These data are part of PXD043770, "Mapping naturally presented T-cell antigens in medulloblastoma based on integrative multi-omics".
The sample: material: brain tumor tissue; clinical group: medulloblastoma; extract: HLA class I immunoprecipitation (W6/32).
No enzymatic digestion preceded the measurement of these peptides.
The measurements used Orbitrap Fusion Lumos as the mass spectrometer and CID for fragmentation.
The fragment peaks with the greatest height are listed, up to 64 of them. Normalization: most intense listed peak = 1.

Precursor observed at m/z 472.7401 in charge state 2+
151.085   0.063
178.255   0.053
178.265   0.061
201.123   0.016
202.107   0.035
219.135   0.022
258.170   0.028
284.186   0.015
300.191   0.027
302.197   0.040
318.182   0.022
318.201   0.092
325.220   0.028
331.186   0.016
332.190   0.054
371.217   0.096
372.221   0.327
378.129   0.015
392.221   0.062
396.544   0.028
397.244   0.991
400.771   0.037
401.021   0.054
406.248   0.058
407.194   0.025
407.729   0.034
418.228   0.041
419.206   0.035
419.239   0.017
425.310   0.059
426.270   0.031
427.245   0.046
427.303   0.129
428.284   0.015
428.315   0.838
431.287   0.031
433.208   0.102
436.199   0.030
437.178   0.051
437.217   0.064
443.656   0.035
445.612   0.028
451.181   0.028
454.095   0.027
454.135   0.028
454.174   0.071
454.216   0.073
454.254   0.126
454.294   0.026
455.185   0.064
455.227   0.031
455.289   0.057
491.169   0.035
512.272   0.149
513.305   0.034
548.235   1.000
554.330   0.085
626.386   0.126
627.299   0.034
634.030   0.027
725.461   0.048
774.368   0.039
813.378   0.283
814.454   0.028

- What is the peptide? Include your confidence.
  GIFDDPPAL
Match probability: 0.99

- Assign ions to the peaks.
  548.24 b5, 397.24 y4, 813.38 b8, 512.27 y5, 433.21 b4, 774.37 y7, 627.30 y6, 300.19 y3, 318.18 b3, 378.13 internal FDD

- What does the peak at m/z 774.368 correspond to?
  m/z 774.368 corresponds to y7, i.e. the last 7 residues (FDDPPAL), charge 1+.

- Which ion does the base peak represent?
  The ion b5 accounts for m/z 548.235: the first 5 residues (GIFDD), charge 1+.